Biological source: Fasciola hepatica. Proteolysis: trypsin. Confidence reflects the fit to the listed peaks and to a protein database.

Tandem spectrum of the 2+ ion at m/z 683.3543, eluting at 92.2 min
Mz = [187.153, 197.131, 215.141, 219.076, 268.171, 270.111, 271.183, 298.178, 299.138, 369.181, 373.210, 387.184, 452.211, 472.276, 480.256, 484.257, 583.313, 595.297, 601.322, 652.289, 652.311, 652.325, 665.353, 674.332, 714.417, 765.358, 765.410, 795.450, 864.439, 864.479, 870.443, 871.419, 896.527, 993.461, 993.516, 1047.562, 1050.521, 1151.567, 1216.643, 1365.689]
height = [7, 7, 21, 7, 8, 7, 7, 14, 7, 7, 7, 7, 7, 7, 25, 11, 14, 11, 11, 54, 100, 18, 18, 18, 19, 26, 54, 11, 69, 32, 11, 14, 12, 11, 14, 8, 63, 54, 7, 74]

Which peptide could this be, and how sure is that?
LTTGEVLGDAFSR [0.99]

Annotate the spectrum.
197.13 = b2-H2O, 215.14 = b2, 298.18 = b3-H2O, 373.21 = b4, 480.26 = y4, 583.31 = b6-H2O, 595.30 = y5, 601.32 = b6, 652.31 = y6, 714.42 = b7, 864.48 = y8, 993.52 = y9, 1050.52 = y10, 1151.57 = y11